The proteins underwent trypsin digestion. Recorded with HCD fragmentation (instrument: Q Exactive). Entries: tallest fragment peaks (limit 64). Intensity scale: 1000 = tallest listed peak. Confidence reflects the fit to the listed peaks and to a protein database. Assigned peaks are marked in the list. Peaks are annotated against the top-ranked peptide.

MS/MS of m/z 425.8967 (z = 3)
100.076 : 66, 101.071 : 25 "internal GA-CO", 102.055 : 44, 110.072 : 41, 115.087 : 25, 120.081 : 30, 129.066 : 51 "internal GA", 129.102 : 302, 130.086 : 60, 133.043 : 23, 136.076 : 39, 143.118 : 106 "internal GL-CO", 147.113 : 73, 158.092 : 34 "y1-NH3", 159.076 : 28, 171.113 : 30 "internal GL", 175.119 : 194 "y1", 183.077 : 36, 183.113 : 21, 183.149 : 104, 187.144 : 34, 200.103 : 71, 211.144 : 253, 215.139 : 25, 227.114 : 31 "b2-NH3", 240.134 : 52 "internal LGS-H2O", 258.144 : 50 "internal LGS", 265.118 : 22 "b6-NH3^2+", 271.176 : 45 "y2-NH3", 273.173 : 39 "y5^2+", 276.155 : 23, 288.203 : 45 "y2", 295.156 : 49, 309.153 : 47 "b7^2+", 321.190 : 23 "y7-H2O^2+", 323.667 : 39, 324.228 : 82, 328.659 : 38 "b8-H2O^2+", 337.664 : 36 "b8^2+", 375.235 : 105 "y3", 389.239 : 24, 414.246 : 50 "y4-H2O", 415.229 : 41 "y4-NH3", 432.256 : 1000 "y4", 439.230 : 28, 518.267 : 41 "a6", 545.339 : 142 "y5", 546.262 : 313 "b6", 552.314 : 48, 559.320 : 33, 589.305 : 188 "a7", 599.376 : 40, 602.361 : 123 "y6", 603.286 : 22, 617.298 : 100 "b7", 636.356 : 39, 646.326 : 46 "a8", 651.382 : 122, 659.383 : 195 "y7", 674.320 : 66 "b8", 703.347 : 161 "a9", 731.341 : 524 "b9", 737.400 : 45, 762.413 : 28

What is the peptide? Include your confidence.
SRTSGGAGGLGSLR
Certainty: 99%

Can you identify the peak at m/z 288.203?
m/z 288.203, ion y2, the last 2 residues (LR), charge 1+.

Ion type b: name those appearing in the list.
b6, b7, b8 and b9.

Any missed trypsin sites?
Count: 1. Location: after R2.

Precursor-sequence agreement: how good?
Against the calculated m/z of 425.8970, the error is -0.7 ppm.